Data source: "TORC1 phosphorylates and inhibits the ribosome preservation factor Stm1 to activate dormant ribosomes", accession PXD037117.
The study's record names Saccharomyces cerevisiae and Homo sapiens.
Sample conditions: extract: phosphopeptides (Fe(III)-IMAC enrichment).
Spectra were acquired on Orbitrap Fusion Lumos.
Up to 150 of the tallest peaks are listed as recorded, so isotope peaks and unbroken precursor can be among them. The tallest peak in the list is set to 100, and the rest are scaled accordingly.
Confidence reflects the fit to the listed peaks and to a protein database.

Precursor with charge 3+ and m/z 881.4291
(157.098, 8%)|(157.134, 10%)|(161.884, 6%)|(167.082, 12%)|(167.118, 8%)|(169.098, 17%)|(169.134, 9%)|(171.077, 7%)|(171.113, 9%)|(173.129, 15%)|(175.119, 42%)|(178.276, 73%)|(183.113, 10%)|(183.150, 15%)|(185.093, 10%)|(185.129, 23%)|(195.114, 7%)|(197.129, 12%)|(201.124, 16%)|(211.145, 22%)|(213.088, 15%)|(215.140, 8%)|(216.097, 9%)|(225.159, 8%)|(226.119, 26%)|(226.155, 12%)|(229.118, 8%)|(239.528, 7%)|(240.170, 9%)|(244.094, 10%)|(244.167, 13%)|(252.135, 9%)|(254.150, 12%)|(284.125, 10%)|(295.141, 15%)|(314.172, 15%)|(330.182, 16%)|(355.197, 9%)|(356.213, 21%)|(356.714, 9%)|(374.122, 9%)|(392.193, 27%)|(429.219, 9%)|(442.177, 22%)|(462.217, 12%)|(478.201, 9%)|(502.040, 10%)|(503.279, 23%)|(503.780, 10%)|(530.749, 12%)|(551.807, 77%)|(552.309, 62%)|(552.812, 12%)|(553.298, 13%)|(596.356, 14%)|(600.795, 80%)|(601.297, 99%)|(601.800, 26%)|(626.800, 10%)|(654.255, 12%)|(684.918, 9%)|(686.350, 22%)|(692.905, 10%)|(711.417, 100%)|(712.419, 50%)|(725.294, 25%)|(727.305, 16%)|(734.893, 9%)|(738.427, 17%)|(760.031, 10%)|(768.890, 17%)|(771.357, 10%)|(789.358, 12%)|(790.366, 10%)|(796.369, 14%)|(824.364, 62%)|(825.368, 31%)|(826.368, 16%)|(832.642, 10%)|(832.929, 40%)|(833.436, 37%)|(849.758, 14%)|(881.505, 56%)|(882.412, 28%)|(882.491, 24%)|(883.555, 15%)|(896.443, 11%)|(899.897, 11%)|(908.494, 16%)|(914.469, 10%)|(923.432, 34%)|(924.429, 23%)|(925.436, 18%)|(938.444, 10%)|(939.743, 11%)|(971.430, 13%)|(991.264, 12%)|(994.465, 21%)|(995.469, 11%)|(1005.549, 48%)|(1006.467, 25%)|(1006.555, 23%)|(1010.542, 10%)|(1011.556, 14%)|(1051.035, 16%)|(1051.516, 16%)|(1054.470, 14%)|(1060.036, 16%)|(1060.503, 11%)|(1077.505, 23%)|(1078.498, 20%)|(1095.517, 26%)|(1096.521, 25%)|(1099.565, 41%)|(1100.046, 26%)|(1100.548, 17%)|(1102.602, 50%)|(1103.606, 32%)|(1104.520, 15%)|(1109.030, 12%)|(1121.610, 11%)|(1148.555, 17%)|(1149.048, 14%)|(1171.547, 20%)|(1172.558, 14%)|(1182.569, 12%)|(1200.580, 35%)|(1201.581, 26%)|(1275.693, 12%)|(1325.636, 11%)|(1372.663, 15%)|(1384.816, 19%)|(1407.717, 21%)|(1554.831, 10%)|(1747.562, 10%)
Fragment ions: no ion series assigned
Possible peptides: not identified
Observed mass: 2641.265 Da